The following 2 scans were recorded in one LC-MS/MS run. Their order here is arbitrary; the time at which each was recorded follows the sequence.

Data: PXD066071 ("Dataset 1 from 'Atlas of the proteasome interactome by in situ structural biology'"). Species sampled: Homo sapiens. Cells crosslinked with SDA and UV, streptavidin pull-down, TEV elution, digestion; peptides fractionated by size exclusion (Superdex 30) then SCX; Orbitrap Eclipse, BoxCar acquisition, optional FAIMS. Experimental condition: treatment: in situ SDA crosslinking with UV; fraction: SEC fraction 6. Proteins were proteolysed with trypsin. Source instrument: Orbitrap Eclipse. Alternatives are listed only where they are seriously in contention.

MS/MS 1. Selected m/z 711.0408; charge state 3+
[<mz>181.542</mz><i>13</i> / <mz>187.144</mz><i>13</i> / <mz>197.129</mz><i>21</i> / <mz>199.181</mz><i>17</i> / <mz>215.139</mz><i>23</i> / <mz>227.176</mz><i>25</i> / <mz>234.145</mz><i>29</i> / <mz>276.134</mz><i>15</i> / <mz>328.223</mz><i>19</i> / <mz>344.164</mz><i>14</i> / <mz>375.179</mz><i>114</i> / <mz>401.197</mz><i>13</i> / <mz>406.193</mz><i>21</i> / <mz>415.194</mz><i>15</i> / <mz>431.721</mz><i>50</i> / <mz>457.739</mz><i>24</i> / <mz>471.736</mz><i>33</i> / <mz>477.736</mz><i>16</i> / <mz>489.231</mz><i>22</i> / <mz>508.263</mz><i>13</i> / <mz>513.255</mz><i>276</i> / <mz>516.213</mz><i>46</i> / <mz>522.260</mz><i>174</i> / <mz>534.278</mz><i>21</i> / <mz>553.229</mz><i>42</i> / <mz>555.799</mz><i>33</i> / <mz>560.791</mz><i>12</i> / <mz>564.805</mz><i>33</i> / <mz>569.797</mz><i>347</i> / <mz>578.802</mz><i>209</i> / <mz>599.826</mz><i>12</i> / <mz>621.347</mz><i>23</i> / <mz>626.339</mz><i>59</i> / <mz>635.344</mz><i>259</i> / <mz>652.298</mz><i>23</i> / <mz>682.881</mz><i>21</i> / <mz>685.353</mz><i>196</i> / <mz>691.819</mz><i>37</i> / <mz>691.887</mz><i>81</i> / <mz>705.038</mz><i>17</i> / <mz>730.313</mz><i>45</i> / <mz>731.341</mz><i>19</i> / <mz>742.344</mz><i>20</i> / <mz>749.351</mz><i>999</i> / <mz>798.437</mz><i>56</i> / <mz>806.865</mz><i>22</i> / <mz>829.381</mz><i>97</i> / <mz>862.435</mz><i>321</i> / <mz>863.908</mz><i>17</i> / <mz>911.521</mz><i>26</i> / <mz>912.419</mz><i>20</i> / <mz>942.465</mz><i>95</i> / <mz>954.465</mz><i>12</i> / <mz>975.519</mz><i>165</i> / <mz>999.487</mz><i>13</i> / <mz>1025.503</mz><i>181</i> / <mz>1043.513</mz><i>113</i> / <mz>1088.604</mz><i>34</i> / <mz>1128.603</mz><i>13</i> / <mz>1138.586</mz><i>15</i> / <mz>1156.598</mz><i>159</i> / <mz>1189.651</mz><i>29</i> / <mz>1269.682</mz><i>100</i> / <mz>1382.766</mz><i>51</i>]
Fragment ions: y7 (749.351); b11-H2O^2 (569.797); y8 (862.435); b10-H2O^2 (513.255); b12^2 (635.344); b11^2 (578.802); y7-CH4SO (685.353); b10-H2O (1025.503); b10^2 (522.260); y9 (975.519); b11 (1156.598); y7^2 (375.179); b10 (1043.513); b12 (1269.682); b8 (829.381); b9 (942.465); b13^2 (691.887); b12-H2O^2 (626.339); y8-CH4SO (798.437); b13 (1382.766); y8^2 (431.721); internal PVM[Oxidation]GD (516.213); b7 (730.313); y5 (553.229); y10 (1088.604); b9^2 (471.736); y2 (234.145); y11 (1189.651); y9-CH4SO (911.521); internal LL (227.176); internal LT (215.139); y6 (652.298); y5-CH4SO (489.231); b13-H2O^2 (682.881); y4 (406.193); internal PV (197.129); y7-H2O (731.341); internal LTL (328.223); internal LL-CO (199.181); p-H2O^3 (705.038); b8^2 (415.194); b11-H2O (1138.586); internal PVM[Oxidation] (344.164); internal LT-CO (187.144); a11 (1128.603)
Top candidate: AGSNREDVLTLLLPVM[Oxidation]GDSK - 0.99
Retention time: 30.4 min

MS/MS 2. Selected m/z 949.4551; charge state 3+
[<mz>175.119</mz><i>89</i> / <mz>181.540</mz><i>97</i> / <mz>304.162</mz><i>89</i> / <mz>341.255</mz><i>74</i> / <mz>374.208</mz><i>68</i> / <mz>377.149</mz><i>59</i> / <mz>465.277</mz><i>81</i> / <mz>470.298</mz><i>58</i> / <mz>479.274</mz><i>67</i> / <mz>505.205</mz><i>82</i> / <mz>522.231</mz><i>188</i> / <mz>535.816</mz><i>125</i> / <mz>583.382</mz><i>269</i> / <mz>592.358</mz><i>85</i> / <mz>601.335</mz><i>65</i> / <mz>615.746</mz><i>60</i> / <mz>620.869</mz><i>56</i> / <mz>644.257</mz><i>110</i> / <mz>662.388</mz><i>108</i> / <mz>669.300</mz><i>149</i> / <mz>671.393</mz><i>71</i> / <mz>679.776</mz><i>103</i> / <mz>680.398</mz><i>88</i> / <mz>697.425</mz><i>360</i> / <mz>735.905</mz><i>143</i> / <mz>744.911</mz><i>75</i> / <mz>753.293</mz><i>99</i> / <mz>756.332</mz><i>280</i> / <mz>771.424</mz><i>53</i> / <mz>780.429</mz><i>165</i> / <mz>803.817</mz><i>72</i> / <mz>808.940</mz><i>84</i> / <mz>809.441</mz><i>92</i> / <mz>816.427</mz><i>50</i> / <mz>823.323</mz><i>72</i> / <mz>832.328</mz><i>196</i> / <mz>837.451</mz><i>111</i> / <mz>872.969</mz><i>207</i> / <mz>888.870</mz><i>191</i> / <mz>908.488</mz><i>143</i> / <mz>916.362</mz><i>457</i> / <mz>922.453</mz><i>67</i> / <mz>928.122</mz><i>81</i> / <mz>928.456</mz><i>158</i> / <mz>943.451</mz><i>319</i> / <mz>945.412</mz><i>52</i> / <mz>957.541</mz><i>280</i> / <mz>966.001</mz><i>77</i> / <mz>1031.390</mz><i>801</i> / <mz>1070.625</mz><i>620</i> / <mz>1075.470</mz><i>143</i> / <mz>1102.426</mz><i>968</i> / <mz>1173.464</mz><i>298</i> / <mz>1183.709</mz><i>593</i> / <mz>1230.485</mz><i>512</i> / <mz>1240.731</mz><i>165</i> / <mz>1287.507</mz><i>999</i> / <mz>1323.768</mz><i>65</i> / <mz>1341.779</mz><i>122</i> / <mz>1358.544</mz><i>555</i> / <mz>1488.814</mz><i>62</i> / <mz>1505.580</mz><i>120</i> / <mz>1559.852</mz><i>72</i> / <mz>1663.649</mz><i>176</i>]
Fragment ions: y11 (1287.507); y8 (1102.426); y7 (1031.390); b9 (1070.625); b10 (1183.709); y12 (1358.544); y10 (1230.485); y6 (916.362); b6 (697.425); p-H2O^3 (943.451); y9 (1173.464); y5 (756.332); b8 (957.541); b5 (583.382); b17^2 (872.969); y15^2 (832.328); y16^2 (888.870); y3 (522.231); y15 (1663.649); b14^2 (780.429); b11 (1240.731); p-CH4SO^3 13C (928.456); y4 (669.300); b18^2 (908.488); b13-H2O^2 (735.905); y19^2 (1075.470); b9^2 (535.816); b12 (1341.779); y13 (1505.580); b16^2 (837.451); y11^2 (644.257); b12-H2O^2 (662.388); y12^2 (679.776); y13^2 (753.293); b15^2 13C (809.441); y2 (304.162); y1 (175.119); b6-NH3 (680.398); b10^2 (592.358); b15^2 (808.940); y3-NH3 (505.205); p-CH4SO^3 (928.122); b19^2 (966.001); b13^2 (744.911); b3 (341.255); y14^2 (803.817); b14 (1559.852); y15-H2O^2 (823.323); b12^2 (671.393); internal PYL (374.208); b8^2 (479.274); b12-H2O (1323.768); b13 (1488.814); y10^2 (615.746); internal GTM[Oxidation]A (377.149); b4 (470.298); b11^2 (620.869); b14-H2O^2 (771.424); y17^2 (945.412)
Top candidate: KVIEINPYLLGTM[Oxidation]AGGAADC[Carbamidomethyl]SFW[Dioxidation]ER - 0.90
Retention time: 32.3 min